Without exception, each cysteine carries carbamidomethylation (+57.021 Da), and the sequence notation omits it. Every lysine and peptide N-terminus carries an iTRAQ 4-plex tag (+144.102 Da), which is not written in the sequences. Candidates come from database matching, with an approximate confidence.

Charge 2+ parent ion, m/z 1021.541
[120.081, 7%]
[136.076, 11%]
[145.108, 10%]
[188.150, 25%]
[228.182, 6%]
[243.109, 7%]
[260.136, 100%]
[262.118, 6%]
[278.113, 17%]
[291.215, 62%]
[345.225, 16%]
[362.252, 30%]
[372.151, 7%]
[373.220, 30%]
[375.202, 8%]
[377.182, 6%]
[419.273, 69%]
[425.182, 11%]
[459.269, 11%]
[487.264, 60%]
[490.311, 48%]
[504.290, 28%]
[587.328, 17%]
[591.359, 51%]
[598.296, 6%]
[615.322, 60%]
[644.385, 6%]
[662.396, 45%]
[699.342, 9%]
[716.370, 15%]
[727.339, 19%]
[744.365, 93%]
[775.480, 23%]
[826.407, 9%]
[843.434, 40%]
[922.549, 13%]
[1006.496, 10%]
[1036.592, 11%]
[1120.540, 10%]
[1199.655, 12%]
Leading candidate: DINQEVYNFLATAGAK
Confidence: 99%
Mods: only the fixed ones | Formula: C86[13C]6H144N22[15N]2O28 | Explained intensity: 93% | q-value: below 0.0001 | Protein match: Aconitate hydratase, mitochondrial (Aco2, Q99KI0) | Species: Mus musculus | Measured neutral mass: 2041.067 Da
Fragment assignments:
ion	m/z
y1	291.215
y2	362.252
y3	419.273
y4	490.311
y5	591.359
y6	662.396
y7	775.480
y8	922.549
y9	1036.592
y10	1199.655
b1	260.136
b2	373.220
b3	487.264
b4	615.322
b5	744.365
b6	843.434
b7	1006.496
b8	1120.540
y6-H2O	644.385
b4-NH3	598.296
b5-NH3	727.339
b6-NH3	826.407
a2	345.225
a3	459.269
a4	587.328
a5	716.370
int(NQ)	243.109
int(NF)	262.118
int(YN)	278.113
int(NQE)	372.151
int(NFL)	375.202
int(VYN)	377.182
int(YNF)	425.182
F immonium	120.081
Y immonium	136.076
whole tag	145.108

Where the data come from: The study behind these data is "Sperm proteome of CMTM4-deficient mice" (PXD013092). The sample originates from Mus musculus. The sample: material: sperm; itraq mix: Cmtm4 knockout and wild type. Protease used: trypsin. The mass spectrometer was Q Exactive.